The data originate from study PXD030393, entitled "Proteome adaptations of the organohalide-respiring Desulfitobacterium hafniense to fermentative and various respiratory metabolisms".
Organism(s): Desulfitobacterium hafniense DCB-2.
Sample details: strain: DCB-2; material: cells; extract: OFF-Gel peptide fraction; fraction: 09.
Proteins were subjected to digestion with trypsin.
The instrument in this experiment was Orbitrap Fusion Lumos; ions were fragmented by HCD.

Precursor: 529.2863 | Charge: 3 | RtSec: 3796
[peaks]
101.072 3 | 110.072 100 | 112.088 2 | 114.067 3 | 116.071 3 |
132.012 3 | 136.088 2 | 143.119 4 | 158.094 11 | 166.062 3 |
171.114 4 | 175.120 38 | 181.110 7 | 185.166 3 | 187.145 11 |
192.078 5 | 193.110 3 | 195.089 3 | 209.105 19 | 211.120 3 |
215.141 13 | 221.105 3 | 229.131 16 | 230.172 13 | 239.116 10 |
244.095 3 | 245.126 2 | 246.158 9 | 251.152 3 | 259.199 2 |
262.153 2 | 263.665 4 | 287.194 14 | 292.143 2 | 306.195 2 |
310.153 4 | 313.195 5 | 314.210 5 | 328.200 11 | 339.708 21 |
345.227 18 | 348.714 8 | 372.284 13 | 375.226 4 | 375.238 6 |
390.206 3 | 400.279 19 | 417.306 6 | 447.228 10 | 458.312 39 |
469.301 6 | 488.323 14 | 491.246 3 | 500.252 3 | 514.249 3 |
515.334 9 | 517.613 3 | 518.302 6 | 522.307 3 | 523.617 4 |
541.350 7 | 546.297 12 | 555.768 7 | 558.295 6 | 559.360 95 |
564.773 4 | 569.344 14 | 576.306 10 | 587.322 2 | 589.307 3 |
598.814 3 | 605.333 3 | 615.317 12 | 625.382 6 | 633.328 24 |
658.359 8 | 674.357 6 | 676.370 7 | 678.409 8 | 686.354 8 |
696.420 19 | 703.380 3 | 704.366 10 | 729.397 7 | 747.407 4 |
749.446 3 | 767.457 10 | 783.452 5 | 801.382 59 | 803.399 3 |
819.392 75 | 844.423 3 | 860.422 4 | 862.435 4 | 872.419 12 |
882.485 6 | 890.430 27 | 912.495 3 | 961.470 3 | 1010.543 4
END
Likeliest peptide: (tmt)-C(cam)GVQEGTHLLSR
Certainty: 0.99
Formula: C63[13C]4H113N20[15N]O21S
Precursor mass error: +7.9 ppm
Intensity explained: 25%
Backbone bonds with an ion: 11 of 11
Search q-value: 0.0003
Taxon: Desulfitobacterium hafniense
Peptide ends: one end was not made by the enzyme
Peaks accounted for:
- 101.072: imm Q
- 110.072: imm H
- 112.088: imm R-NH3
- 158.094: y1-NH3
- 175.120: y1
- 230.172: intact tag
- 245.126: y2-NH3
- 262.153: y2
- 313.195: y5 2+
- 314.210: LLS internal
- 375.238: y3
- 390.206: b1
- 447.228: b2
- 488.323: y4
- 518.302: a3
- 546.297: b3
- 625.382: y5
- 674.357: b4
- 783.452: y7
- 803.399: b5
- 860.422: b6
- 912.495: y8
- 961.470: b7